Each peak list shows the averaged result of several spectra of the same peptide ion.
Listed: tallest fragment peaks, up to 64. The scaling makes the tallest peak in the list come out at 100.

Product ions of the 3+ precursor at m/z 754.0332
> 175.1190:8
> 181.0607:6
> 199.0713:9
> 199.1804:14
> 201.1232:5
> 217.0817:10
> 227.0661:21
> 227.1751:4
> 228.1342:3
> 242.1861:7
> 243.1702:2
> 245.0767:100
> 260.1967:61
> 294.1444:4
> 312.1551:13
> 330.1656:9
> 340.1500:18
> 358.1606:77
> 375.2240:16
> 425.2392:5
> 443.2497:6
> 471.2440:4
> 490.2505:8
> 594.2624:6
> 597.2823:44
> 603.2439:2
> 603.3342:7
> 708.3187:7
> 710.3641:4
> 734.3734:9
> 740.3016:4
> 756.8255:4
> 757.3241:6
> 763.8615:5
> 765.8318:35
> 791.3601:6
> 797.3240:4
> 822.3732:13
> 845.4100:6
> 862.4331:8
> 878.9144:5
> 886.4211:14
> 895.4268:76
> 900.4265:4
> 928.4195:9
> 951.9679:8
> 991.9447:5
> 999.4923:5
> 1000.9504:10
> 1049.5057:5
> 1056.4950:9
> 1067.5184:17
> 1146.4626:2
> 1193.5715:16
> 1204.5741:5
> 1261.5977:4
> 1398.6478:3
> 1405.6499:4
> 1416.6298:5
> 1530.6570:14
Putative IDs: {"EDLIPMRPDHGHQMLDDLK": "99%"}
Monoisotopic mass: 2259.0776 Da; Matched intensity: 76%; Backbone bonds with an ion: 13 of 18; Protein's organism: Escherichia coli; Order not shown by the fragments: E1-D2, P5-R7, P8-D9, L18-K19
Matched peaks: {"199.1804": "internal LI-CO", "217.0817": "a2", "227.0661": "b2-H2O", "227.1751": "internal LI", "242.1861": "y2-H2O", "243.1702": "y2-NH3", "245.0767": "b2", "260.1967": "y2", "330.1656": "a3", "340.1500": "b3-H2O", "358.1606": "b3", "375.2240": "y3", "443.2497": "a4", "471.2440": "b4", "490.2505": "y4", "597.2823": "internal PMRPD", "603.3342": "y5", "734.3734": "y6", "763.8615": "b13 2+", "845.4100": "y7-NH3", "862.4331": "y7", "886.4211": "y15-H2O 2+", "895.4268": "y15 2+", "951.9679": "y16 2+", "991.9447": "b17-H2O 2+", "999.4923": "y8", "1000.9504": "b17 2+", "1049.5057": "b9-H2O", "1067.5184": "b9", "1193.5715": "y10", "1204.5741": "b10", "1261.5977": "b11", "1398.6478": "b12", "1405.6499": "y12"}

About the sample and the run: Origin (species): Escherichia coli. Frag. method: HCD.